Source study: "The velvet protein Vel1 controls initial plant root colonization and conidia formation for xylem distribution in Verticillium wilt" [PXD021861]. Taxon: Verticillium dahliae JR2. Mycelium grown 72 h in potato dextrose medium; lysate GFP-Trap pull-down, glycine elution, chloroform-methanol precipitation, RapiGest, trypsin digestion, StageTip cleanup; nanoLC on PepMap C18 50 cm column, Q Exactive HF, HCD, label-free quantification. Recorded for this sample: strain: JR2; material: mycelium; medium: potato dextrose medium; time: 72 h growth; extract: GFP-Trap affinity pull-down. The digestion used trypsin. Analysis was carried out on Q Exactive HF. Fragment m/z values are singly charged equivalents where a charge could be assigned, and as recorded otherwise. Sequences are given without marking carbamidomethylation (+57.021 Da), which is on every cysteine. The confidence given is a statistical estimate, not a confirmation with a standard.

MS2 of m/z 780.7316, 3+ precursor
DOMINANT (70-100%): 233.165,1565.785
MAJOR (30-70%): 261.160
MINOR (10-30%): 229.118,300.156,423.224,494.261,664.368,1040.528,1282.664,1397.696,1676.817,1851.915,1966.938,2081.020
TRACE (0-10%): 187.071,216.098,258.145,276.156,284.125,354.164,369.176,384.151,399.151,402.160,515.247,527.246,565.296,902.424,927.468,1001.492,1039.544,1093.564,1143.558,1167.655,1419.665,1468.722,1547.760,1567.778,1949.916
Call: FIIDASQPAN[Deamidated]DKIFDVAAFEK
Estimated confidence: near certain, 99%
Mods: deamidation on N10; Monoisotopic mass: 2339.1685 Da; Error: +1.9 ppm; Explained intensity: 82%; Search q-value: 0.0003; Species: Verticillium dahliae
Annotation: 187.071 -> int. DA; 216.098 -> int. SQ; 229.118 -> int. ID; 233.165 -> a2; 258.145 -> y2-H2O; 261.160 -> b2; 276.156 -> y2; 284.125 -> int. PAN[Deamidated]; 300.156 -> int. IDA; 399.151 -> int. PAN[Deamidated]D; 402.160 -> int. DASQ; 423.224 -> y3; 494.261 -> y4; 527.246 -> int. PAN[Deamidated]DK; 565.296 -> y5; 664.368 -> y6; 1039.544 -> y9; 1282.664 -> y11; 1397.696 -> y12; 1468.722 -> y13; 1565.785 -> y14; 1676.817 -> b15; 1851.915 -> y17; 1949.916 -> y18-NH3; 1966.938 -> y18